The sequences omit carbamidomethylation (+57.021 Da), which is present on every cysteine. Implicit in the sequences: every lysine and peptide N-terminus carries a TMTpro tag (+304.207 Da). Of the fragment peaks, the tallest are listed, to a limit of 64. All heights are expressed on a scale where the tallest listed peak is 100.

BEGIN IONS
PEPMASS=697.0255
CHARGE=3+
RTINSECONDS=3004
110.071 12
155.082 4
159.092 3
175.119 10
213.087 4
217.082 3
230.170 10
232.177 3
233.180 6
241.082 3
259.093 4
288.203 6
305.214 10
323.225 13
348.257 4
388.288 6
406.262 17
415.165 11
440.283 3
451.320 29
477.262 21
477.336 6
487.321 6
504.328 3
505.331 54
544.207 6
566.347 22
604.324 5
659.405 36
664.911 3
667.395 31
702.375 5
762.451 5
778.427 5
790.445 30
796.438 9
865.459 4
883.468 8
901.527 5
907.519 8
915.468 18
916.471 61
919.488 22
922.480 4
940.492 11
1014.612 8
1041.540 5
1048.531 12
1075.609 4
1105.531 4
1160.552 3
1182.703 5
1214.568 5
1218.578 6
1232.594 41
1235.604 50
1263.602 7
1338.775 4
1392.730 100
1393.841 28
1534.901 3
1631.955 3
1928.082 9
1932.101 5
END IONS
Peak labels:
- tag ion, 305.21
- b(1), 406.26
- int(PGME), 415.17
- y(1), 451.32
- a(2), 477.34
- b(2)-H2O, 487.32
- b(2), 505.33
- int(PGMEE), 544.21
- y(2), 566.35
- b(4), 659.41
- y(3), 667.40
- a(5), 762.45
- y(4)-H2O, 778.43
- b(5), 790.45
- y(4), 796.44
- y(5)-H2O, 865.46
- y(5), 883.47
- b(6), 919.49
- y(6)-H2O, 922.48
- y(6), 940.49
- y(7), 1041.54
- b(7), 1048.53
Peptide candidates:
* TVPGMEETGSETDK [firm]
Mods: only the fixed ones
Precursor error: +0.2 ppm
Intensity explained: 40%
Bonds covered: 12 of 13
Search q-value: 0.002
Order taken from the database: P3-G4

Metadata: Taxonomy: Rattus norvegicus. The sample: material: hippocampus; time: aged (70 weeks old at start); tmt mix: ethanol gavage and water gavage rats; fraction: 16. The digesting enzyme was trypsin. Source instrument: Q Exactive HF.